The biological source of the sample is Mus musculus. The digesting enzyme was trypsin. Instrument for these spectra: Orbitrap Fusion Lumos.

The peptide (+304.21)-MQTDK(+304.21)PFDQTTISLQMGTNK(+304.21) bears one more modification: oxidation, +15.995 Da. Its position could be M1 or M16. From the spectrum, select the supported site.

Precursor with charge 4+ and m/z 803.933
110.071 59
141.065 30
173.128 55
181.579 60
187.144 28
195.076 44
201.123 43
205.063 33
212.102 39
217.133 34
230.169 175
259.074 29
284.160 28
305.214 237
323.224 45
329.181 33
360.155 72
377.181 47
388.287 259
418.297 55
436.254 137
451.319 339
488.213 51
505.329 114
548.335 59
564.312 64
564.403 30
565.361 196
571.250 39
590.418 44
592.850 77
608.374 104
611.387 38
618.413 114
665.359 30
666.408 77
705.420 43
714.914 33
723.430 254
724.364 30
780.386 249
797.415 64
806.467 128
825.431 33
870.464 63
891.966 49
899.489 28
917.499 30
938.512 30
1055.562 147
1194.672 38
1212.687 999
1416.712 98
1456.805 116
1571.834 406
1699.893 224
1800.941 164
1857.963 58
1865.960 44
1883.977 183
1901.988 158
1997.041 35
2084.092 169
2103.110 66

It is M16, and not M1, that fits b4 at 780.386, b5 at 1212.687 and b8 at 1571.834. With the modification at M16, the peptide reads (+304.21)-MQTDK(+304.21)PFDQTTISLQM(+15.99)GTNK(+304.21).

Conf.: 0.99
Fragment ions: 451.319 (y1); 565.361 (y2); 666.408 (y3); 723.430 (y4); 870.464 (y5); 436.254 (b1); 564.312 (b2); 665.359 (b3); 780.386 (b4); 1212.687 (b5); 1456.805 (b7); 1571.834 (b8); 1699.893 (b9); 1800.941 (b10); 1901.988 (b11); 548.335 (y2-NH3); 705.420 (y4-H2O); 806.467 (y5-CH4SO); 1194.672 (b5-H2O); 891.966 (b10-H2O++); 1883.977 (b11-H2O); 2084.092 (b13-H2O); 173.128 (internal IS-CO); 201.123 (internal IS); 205.063 (internal M(+15.99)G); 329.181 (internal SLQ); 360.155 (internal PFD); 488.213 (internal PFDQ); 305.214 (intact tag)